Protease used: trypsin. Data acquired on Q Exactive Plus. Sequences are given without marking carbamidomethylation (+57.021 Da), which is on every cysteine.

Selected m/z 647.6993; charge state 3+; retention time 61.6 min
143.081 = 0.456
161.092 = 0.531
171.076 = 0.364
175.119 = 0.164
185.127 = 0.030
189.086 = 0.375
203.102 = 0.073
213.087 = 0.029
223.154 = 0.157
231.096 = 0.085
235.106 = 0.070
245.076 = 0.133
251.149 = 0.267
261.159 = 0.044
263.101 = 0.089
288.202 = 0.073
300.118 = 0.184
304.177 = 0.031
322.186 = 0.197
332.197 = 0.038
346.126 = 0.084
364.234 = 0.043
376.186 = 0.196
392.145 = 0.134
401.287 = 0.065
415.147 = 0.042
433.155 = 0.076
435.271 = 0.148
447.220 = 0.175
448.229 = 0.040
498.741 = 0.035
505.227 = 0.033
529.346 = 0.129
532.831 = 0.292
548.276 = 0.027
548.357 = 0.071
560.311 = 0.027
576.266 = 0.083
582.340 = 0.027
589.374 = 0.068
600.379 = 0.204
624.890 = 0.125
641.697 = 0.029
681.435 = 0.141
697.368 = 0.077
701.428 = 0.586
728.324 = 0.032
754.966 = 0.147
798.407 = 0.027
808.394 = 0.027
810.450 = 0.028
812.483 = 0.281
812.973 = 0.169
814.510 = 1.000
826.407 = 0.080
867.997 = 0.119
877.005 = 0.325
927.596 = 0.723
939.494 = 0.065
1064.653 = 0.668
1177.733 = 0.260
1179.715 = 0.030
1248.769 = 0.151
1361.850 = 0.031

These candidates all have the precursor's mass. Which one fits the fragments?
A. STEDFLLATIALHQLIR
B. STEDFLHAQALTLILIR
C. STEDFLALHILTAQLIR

Candidate C. Matching the b and y ions to the spectrum gives 15 for A, 12 for B and 21 for C.

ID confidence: 99%
Annotated peaks:
ion	m/z
y1	175.119
y2	288.202
y3	401.287
y4	529.346
y5	600.379
y6	701.428
y7	814.510
y8	927.596
y9	1064.653
y9++	532.831
y10	1177.733
y10++	589.374
y11	1248.769
y11++	624.890
y12	1361.850
y12++	681.435
y13++	754.966
y14++	812.483
y15++	877.005
b2	189.086
b4	433.155
y15-H2O++	867.997
b2-H2O	171.076
b3-H2O	300.118
b4-H2O	415.147
b9-H2O++	498.741
a2	161.092
parent-H2O+++	641.697
int LA	185.127
int TE-CO	203.102
int TE-H2O	213.087
int LH-CO	223.154
int TE	231.096
int DF-CO	235.106
int ED	245.076
int LH	251.149
int FL	261.159
int DF	263.101
int ALH	322.186
int FLA	332.197
int LHI	364.234
int DFL	376.186
int EDF	392.145
int LALH	435.271
int DFLA	447.220
int EDFL	505.227